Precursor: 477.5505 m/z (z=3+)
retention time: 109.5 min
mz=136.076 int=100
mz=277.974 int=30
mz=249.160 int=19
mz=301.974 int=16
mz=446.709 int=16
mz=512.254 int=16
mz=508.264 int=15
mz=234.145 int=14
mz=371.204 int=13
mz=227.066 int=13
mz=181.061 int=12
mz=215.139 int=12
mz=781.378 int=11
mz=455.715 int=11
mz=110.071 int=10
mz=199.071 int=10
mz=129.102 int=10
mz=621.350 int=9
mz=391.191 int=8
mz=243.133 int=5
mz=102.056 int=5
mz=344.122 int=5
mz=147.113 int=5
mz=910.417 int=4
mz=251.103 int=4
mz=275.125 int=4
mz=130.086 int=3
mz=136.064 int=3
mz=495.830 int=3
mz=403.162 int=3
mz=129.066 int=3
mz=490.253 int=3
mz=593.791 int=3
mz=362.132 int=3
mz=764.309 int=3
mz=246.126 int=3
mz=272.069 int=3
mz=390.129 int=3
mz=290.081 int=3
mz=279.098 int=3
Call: EDYLEC(+57.02)LHHSK 99%
PTMs: carbamidomethylation on C6; Theoretical neutral mass: 1429.6296 Da; Precursor mass error: +0.0 ppm; Intensity explained: 74%; Cleavages seen: 9 of 10; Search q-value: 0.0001; Measured neutral mass: 1429.630 Da
Peak identities: 136.076 = Imm-Y, 446.709 = y7-H2O^2, 512.254 = y8^2, 508.264 = y4, 234.145 = y2, 371.204 = y3, 227.066 = b2-H2O, 215.139 = internal LE-CO, 781.378 = y6, 455.715 = y7^2, 110.071 = Imm-H, 129.102 = y1-H2O, 621.350 = y5, 391.191 = y6^2, 243.133 = internal LE, 102.056 = a1, 147.113 = y1, 910.417 = y7, 251.103 = internal DY-CO, 275.125 = internal HH, 130.086 = y1-NH3, 403.162 = internal LEC(+57.02), 490.253 = y4-H2O, 593.791 = y9^2, 246.126 = y4-NH3^2, 272.069 = internal EC(+57.02)-H2O, 390.129 = b3-H2O, 290.081 = internal EC(+57.02), 279.098 = internal DY

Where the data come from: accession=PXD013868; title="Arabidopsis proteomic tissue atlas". Organism of origin: Arabidopsis thaliana. The sample: strain: Columbia-0; genotype: wild type. The digesting enzyme was trypsin. Instrument: Q Exactive HF (fragmentation by HCD).